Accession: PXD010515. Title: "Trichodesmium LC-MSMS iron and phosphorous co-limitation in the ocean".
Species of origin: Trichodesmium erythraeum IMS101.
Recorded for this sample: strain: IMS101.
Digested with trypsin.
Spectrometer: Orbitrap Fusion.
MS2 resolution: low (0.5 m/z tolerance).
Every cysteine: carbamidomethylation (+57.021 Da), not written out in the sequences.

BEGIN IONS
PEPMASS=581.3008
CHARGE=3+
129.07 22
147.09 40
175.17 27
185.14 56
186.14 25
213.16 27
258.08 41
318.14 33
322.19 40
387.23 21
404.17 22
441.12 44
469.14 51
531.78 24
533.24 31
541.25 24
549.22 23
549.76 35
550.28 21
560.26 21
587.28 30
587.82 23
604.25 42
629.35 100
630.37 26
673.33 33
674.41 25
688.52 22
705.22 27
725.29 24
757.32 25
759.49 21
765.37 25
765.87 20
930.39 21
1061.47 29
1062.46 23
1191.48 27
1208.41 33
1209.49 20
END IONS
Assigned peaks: y1 +K (147.09), y3 +QE (404.17), y4 +E (533.24), y5 +A (604.25), y6 +T (705.22), y9 +NQN (1061.47), y10 +F (1208.41), y11^2 +H (673.33), y13^2 +IA (765.37), b2 +IV (213.16), y1-H2O (129.07), y2-H2O (258.08), y3-NH3 (387.23), y5-NH3 (587.28), y8-NH3 (930.39), y10-NH3 (1191.48), a2 (185.14), b13-NH3^2 or b13-H2O^2 (725.29), y9 M+1 (1062.46), y10 M+1 (1209.49)
Proposed peptide: IVIAHFNQNTAEQEK - near certain, 99%
Modifications: none
Calculated monoisotopic mass: 1740.8795 Da
Cleavages seen: 9 of 14
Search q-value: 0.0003
Protein match: ATPase-like protein (Tery_1732, Q114T0)
Location: 274-288
Residues whose order the peaks leave open: I1-V2, I3-A4, N7-N9, Q13-E14